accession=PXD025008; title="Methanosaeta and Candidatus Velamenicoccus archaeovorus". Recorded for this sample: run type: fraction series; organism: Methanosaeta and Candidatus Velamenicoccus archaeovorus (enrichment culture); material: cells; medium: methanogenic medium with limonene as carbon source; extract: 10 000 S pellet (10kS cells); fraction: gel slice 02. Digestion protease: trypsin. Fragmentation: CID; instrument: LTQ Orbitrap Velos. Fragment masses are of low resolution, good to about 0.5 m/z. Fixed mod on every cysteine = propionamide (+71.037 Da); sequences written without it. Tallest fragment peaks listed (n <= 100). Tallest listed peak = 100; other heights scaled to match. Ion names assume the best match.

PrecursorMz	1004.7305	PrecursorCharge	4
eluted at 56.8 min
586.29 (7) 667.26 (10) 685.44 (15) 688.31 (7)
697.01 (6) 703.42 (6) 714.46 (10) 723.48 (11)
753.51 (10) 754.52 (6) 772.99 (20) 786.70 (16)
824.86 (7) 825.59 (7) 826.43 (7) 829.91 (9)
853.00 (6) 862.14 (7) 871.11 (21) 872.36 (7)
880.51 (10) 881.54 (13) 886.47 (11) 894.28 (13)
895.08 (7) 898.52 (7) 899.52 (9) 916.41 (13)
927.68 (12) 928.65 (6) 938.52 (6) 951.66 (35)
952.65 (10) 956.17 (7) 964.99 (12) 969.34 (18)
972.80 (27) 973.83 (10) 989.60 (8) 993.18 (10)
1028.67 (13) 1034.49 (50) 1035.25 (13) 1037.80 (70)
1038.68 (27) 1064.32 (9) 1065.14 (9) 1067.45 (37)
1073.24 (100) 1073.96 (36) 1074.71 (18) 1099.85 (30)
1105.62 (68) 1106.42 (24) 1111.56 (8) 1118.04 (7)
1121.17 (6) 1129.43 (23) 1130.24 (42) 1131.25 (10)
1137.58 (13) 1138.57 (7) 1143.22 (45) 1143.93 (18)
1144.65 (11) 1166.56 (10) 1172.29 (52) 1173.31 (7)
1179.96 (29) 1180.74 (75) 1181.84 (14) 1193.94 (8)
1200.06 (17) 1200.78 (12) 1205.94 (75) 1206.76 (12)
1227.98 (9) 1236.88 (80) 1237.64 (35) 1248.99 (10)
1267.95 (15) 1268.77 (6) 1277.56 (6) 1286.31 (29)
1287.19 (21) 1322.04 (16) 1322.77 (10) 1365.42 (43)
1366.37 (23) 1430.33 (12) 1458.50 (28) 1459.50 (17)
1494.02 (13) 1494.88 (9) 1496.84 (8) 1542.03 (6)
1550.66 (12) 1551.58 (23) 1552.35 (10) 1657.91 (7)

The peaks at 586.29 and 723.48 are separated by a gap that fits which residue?
Spacing 137.19 -> histidine (H), residue mass 137.06.

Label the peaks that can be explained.
mz,ion
586.29,y5
723.48,y6 +H
886.47,y7 +Y
951.66,y16 2+
1037.80,y18 2+ +AT
1073.24,y19 2+ +A
753.51,y20 3+ +I
1179.96,y21 2+ +T
1236.88,y22 2+ +I
824.86,y22 3+
1286.31,y23 2+ +V
1322.04,y24 2+ +A
1365.42,y25 2+ +S
1458.50,y27 2+ +GE
972.80,y27 3+
1494.02,y28 2+ +A
1550.66,y29 2+ +N
1034.49,y29 3+
1067.45,y30 3+ +V
1105.62,y31 3+ +N
1143.22,y32 3+ +I
1172.29,y33 3+ +S
1205.94,y34 3+ +T
1267.95,y36 3+ +GE
703.42,b8
916.41,b10 +NV
1657.91,b18
1111.56,y9-H2O
898.52,b10-H2O
871.11,b19-H2O 2+
927.68,b20-H2O 2+
1129.43,y9 or y20 2+

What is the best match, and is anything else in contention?
1. GSAGETSINVNAGESAVITIAATDTNNNVDKDYHPDQVK (near certain, 99%)

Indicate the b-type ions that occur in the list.
b8, b10 and b18.